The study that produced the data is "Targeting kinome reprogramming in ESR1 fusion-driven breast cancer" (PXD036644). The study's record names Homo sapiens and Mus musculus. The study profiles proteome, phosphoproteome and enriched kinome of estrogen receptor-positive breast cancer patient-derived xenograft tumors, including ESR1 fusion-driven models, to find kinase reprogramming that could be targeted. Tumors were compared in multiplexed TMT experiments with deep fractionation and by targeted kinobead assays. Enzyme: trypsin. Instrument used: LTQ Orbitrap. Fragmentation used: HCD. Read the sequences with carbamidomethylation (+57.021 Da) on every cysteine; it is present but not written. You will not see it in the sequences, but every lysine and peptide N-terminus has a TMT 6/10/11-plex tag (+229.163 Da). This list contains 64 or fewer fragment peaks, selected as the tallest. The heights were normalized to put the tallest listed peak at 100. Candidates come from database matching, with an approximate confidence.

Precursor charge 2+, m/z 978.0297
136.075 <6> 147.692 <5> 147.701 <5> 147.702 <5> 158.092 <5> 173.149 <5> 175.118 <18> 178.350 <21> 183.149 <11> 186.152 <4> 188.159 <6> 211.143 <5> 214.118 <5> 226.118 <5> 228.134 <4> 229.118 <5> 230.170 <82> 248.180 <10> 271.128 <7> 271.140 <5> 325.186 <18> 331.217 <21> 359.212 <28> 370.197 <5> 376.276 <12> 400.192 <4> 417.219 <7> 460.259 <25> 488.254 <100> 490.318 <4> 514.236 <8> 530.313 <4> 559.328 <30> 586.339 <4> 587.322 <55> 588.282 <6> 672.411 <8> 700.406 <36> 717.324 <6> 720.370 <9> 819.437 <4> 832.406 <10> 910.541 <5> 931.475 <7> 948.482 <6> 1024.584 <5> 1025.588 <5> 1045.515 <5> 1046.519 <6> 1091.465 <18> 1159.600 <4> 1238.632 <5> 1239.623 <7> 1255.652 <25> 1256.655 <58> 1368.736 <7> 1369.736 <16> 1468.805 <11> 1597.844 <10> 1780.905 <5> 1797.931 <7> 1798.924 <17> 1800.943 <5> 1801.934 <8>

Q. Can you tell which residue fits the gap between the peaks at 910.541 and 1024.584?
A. Measured gap 114.043 versus residue mass 114.043: a match to asparagine (N).

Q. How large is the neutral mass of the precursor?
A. The neutral mass is 1954.045 Da, from (m/z − 1.00728) × 2.

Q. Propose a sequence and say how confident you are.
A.
#1 EEVLPINVGMLNGGQR (near certain)

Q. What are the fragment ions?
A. 175.12 -> y1, 417.22 -> y4, 832.41 -> y8, 931.48 -> y9, 1045.52 -> y10, 1255.65 -> y12, 1368.74 -> y13, 359.21 -> b1, 488.25 -> b2, 587.32 -> b3, 700.41 -> b4, 910.54 -> b6, 1024.58 -> b7, 158.09 -> y1-17, 400.19 -> y4-17, 514.24 -> y5-17, 1238.63 -> y12-17, 331.22 -> a1, 460.26 -> a2, 559.33 -> a3, 672.41 -> a4, 183.15 -> internal LP-28, 211.14 -> internal LP, 214.12 -> internal NV, 228.13 -> internal IN, 229.12 -> internal EV, 271.14 -> internal NVG, 325.19 -> internal PIN, 230.17 -> whole tag, 1025.59 -> b7 iso1

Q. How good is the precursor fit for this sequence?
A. Theoretical m/z = 978.0327, thus error = -3.1 ppm.

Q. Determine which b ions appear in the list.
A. b1, b2, b3, b4, b6 and b7.